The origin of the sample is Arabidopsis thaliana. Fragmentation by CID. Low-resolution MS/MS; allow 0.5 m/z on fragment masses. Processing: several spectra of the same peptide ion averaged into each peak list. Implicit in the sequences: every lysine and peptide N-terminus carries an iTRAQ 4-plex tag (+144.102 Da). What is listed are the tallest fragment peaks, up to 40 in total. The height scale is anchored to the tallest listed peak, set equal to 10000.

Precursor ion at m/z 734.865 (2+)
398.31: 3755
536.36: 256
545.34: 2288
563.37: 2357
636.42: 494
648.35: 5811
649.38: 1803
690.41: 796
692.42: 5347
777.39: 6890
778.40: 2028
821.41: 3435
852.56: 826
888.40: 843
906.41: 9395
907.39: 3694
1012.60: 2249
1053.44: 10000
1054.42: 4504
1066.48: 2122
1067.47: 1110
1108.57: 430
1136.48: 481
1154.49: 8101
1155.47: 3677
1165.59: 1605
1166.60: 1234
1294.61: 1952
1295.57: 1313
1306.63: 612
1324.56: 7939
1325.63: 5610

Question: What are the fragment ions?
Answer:
- y5, 648.35
- y6 +E, 777.39
- y7 +E, 906.41
- y8 +F, 1053.44
- y9 +T, 1154.49
- b4, 563.37
- b5 +E, 692.42
- b6 +E, 821.41
- b8 +NM, 1066.48
- b9 +V, 1165.59
- b10 +E, 1294.61
- y7-H2O, 888.40
- y9-H2O, 1136.48
- b3-H2O, 398.31
- b4-H2O, 545.34
- y5 13C, 649.38
- y6 13C, 778.40
- y7 13C, 907.39
- y8 13C, 1054.42
- b8 13C, 1067.47
- y9 13C, 1155.47
- b9 13C, 1166.60
- b10 13C, 1295.57

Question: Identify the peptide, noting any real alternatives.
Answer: GLTFEENMVER, 99%

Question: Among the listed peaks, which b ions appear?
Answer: b4, b5, b6, b8, b9 and b10.